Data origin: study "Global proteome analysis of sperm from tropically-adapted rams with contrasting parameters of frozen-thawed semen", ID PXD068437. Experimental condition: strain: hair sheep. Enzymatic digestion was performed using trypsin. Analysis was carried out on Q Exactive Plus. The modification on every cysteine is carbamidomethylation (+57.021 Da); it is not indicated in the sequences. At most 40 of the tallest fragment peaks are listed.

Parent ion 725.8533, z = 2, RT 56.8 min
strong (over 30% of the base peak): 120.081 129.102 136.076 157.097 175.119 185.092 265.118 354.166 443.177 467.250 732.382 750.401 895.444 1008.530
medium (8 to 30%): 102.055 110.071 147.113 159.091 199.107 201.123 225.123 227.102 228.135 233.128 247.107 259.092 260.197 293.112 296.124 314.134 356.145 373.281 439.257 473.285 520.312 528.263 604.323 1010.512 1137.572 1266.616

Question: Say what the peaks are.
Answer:
* 895.444 = y(7)
* 136.076 = Y immonium
* 443.177 = b(4)
* 1008.530 = y(8)
* 157.097 = a(2)
* 732.382 = y(6)
* 175.119 = y(1)
* 185.092 = b(2)
* 356.145 = int. PEE
* 1137.572 = y(9)
* 314.134 = b(3)
* 604.323 = y(5)
* 1266.616 = y(10)
* 102.055 = E immonium
* 227.102 = int. PE
* 296.124 = b(3)-H2O
* 473.285 = y(4)
* 259.092 = int. EE
* 199.107 = int. PE-CO
* 228.135 = int. LN

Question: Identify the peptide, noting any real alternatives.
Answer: SPEEIYQMALNR (near certain, 99%)

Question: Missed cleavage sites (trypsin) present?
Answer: No missed cleavages.

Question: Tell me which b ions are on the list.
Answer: b2, b3 and b4.

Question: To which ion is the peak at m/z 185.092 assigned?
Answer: The ion b(2) gives the peak at m/z 185.092; it corresponds to the first 2 residues (SP), charge 1+.

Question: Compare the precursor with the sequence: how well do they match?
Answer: The deviation from the calculated m/z of 725.8534 is -0.1 ppm.